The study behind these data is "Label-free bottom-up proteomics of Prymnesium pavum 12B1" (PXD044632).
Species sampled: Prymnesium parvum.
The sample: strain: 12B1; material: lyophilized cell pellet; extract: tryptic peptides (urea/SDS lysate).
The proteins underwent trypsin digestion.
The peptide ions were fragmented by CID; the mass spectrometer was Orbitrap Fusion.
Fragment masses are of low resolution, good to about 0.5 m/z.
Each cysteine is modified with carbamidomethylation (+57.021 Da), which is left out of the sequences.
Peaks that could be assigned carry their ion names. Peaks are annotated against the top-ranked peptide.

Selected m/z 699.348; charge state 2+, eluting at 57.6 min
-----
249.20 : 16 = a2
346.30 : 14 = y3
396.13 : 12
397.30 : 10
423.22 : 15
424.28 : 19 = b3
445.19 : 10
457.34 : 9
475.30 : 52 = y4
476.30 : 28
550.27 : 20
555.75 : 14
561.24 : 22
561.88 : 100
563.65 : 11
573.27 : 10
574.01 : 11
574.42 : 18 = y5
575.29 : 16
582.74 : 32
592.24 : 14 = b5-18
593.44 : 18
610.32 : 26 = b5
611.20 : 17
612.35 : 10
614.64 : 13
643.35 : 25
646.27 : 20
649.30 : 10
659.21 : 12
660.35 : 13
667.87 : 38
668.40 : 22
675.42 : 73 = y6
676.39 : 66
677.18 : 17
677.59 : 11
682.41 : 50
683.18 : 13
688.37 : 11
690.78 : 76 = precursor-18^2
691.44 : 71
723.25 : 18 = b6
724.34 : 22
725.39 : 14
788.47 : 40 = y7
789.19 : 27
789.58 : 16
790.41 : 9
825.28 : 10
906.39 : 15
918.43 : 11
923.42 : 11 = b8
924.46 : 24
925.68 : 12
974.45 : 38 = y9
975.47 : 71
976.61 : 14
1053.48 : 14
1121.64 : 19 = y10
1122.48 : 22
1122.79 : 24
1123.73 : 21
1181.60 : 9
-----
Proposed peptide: LYM(+15.99)GEITVEQAK
Match confidence: confident
Other candidates: none in contention
Modified residues: oxidation on M3; Molecular formula: C61H100N14O21S; Explained intensity: 29%; Bonds covered: 7 of 11; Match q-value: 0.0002; Measured neutral mass: 1396.681 Da